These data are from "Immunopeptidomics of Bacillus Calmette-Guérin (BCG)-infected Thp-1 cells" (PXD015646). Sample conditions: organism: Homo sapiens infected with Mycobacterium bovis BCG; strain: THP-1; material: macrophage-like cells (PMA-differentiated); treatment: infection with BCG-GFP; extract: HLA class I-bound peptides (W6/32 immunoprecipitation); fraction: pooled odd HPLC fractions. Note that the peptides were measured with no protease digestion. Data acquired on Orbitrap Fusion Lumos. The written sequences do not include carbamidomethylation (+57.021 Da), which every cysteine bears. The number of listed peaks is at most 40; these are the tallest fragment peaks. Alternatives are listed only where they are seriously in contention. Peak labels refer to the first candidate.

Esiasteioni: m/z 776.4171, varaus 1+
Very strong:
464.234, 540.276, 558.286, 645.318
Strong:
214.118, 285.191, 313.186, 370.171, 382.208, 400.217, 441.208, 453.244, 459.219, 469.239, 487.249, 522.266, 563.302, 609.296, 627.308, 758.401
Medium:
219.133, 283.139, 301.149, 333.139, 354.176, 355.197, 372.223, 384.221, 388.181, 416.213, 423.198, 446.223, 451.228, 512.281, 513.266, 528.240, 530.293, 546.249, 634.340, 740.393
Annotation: 214.118: b3, 219.133: y2, 285.191: a4, 313.186: b4, 333.139: internal SSAS, 372.223: a5, 382.208: b5-H2O, 400.217: b5, 446.223: y5-H2O, 464.234: y5, 469.239: b6-H2O, 487.249: b6, 530.293: a7, 540.276: b7-H2O, 558.286: b7, 563.302: y6, 627.308: b8-H2O, 634.340: y7, 645.318: b8, 758.401: p-H2O
Hits:
- AAAVSSASL (prob. 0.98)
Modifications: none; Theoretical neutral mass: 775.4076 Da; Matched intensity: 68%; Order not shown by the fragments: none